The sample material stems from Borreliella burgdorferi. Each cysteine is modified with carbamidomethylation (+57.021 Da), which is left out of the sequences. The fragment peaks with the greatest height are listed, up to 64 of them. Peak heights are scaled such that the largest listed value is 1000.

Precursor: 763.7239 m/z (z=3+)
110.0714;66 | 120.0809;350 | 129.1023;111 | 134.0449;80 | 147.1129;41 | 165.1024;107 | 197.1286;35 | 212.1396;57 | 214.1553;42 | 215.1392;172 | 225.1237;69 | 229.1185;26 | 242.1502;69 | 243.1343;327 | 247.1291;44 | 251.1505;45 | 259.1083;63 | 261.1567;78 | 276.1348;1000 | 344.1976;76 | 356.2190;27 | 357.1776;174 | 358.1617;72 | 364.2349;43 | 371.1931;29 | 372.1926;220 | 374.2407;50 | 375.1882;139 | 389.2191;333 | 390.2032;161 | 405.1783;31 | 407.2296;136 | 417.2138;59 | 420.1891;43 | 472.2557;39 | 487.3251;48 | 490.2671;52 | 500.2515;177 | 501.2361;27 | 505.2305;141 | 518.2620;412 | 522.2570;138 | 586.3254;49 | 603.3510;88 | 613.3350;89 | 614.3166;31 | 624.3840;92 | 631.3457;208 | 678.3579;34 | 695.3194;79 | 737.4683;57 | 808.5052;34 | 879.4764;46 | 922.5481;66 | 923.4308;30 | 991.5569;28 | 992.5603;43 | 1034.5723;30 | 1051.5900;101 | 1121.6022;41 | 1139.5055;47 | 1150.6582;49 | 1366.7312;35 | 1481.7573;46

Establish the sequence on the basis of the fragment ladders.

Precursor record: m/z 763.7239 | charge 3+ | neutral mass 2288.150 Da.

Stepping through the y ions from the C-terminus, beginning from water plus a proton (19.018):
y1 147.1129: +128.0951 = K
y2 261.1567: +114.0438 = N
y3 374.2407: +113.0840 = L/I
y4 487.3251: +113.0844 = L/I
y5 624.3840: +137.0589 = H
y6 737.4683: +113.0843 = L/I
y7 808.5052: +71.0369 = A
y8 922.5481: +114.0429 = N
y9 1051.5900: +129.0419 = E
y10 1150.6582: +99.0682 = V
y12 1366.7312: +216.0730 = perhaps D + T, or E + S (order unknown)
y13 1481.7573: +115.0261 = D
From: last y ion; to: whole peptide (MH+); difference: 807.40 = an unresolved gap

From the N-terminus, the b series, with one proton (1.007) as its origin:
b2 276.1348: +275.1275 = perhaps F + Q, or K + M(+15.99) (order unknown)
b4 420.1891: +144.0543 = perhaps G + S (order unknown)
b6 695.3194: +275.1303 = perhaps F + Q, or K + M(+15.99) (order unknown)
b8 923.4308: +228.1114 = perhaps D + L/I, or E + V, or M + P (order unknown)
b10 1139.5055: +216.0747 = perhaps D + T, or E + S (order unknown)

From b 695.3194, y 1481.7573 and the neutral mass: 113.09 = L/I

These singly charged ions give only part of the sequence: [275.1275][144.0543][275.1303]LD[216.0747]VENALHLLNK. L stands for leucine or isoleucine, which have the same mass.

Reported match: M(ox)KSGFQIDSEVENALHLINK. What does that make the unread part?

275.1275: M(ox)K, 275.130 by calculation
144.0543: SG, 144.053 by calculation
275.1303: FQ, 275.127 by calculation
216.0747: SE, 216.075 by calculation
The whole peptide comes to 2288.147 Da, against 2288.150 measured.

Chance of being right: 0.99
Annotated peaks:
110.0714: H immonium
120.0809: F immonium
129.1023: y1-H2O
147.1129: y1
212.1396: b2-CH4SO
259.1083: b2-NH3
261.1567: y2
276.1348: b2
357.1776: internal QID
358.1617: internal EVE
364.2349: internal LHL
374.2407: y3
389.2191: internal FQI
420.1891: b4
487.3251: y4
624.3840: y5
631.3457: y11-H2O++
695.3194: b6
737.4683: y6
808.5052: y7
922.5481: y8
923.4308: b8
1034.5723: y9-NH3
1051.5900: y9
1139.5055: b10
1150.6582: y10
1366.7312: y12
1481.7573: y13